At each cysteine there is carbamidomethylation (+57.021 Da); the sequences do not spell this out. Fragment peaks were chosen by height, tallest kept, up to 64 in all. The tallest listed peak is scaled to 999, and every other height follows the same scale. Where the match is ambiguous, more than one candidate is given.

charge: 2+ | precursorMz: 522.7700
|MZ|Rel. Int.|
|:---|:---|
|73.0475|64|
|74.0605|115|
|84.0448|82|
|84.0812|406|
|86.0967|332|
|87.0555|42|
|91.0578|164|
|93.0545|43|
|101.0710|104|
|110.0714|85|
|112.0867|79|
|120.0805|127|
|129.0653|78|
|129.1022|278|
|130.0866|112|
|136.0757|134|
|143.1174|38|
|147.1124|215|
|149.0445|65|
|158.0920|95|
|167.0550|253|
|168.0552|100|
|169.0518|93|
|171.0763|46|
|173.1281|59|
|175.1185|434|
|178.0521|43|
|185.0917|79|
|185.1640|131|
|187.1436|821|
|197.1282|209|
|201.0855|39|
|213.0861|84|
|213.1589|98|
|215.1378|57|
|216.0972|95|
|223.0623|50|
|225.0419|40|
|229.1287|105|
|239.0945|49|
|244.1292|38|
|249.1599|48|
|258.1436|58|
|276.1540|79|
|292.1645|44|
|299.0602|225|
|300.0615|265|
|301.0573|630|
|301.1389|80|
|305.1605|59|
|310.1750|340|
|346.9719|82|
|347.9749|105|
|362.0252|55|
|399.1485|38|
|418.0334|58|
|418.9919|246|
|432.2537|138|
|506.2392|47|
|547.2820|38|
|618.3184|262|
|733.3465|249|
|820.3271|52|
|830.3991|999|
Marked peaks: 175.1185 (y1 +R); 432.2537 (y3 +KE); 547.2820 (y4 +D); 618.3184 (y5 +A); 733.3465 (y6 +D); 830.3991 (y7 +P); 215.1378 (b2 +TL); 158.0920 (y1-NH3); 197.1282 (b2-H2O); 74.0605 (a1); 187.1436 (a2); 399.1485 (int(PDAD)); 84.0448 (Imm-E-H2O); 84.0812 (Imm-K-NH3); 86.0967 (Imm-L/I); 112.0867 (Imm-R-NH3)
Assignment: TLPDADKER
Estimated confidence: high, 99%
Elemental formula: C43H73N13O17; Calculated mass: 1043.5247 Da; Precursor error: +0.7 ppm; Bond coverage: 6 of 8; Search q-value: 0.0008; Protein match: Alpha-actinin-1 (Actn1, Q9Z1P2); Residues: 557-565; Organism: Rattus norvegicus; Specificity: one end was not made by the enzyme; Order taken from the database: T1-L2, K7-E8

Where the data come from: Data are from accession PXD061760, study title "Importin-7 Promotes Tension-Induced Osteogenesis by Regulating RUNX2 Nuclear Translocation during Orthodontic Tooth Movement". Taxonomy: Rattus norvegicus. The enzyme used for digestion was trypsin. Analysis was carried out on Q Exactive. These are deconvoluted peaks, so an ion of higher charge, the precursor included, can appear at its 1+ m/z.